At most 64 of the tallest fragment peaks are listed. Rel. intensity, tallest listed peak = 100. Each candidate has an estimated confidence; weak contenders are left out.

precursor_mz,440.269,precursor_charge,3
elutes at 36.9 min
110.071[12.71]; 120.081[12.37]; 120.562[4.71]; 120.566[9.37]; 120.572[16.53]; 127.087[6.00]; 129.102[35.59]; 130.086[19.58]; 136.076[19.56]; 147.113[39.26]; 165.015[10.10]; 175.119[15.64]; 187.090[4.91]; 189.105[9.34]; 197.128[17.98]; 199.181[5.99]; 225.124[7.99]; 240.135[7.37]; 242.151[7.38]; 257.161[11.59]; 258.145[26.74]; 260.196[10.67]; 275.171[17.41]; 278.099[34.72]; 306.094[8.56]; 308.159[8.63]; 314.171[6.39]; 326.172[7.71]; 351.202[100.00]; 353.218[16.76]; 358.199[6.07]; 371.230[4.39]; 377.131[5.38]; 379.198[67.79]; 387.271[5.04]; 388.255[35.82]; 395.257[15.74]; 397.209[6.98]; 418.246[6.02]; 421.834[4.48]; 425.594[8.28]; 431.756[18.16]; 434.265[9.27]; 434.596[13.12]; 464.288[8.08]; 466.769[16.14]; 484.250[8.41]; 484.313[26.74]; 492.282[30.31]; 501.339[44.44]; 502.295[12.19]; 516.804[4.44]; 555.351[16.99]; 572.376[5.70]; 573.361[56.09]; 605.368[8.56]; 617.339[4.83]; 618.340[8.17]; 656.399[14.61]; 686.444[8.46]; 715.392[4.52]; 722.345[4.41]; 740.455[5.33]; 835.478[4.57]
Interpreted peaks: no assignments
Call: unknown

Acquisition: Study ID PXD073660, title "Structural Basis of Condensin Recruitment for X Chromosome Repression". The sample material stems from Caenorhabditis elegans. Sample details: treatment: BS3 cross-linking; dose: 0.5 mM BS3; extract: in-gel trypsin digest of cross-linked bands. Digestion was done with trypsin. For these measurements the instrument was Orbitrap Ascend.